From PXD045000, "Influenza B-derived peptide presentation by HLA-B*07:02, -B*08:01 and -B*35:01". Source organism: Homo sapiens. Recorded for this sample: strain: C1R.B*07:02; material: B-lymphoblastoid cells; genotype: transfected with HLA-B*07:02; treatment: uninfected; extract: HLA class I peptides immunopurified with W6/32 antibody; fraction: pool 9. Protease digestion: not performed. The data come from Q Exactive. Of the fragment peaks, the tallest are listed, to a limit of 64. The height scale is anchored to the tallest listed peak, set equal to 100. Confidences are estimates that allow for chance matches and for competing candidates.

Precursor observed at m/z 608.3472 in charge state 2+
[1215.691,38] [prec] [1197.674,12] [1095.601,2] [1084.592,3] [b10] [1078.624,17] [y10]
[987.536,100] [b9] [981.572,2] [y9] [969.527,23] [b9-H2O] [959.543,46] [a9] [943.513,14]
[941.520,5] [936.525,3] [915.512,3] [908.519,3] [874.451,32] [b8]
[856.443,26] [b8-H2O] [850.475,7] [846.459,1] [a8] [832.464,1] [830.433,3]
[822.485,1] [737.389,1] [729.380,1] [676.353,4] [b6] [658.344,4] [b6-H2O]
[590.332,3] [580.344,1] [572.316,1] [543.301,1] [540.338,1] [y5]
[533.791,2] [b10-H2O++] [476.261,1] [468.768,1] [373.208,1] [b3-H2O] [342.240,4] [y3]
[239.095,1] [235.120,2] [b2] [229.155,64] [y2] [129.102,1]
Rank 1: HPRSPTPTLPL - 0.99
Modified residues: none
Chemical formula: C55H90N16O15
Bonds covered: 6 of 10
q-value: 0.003
Organism: Homo sapiens
Precursor neutral mass: 1214.680 Da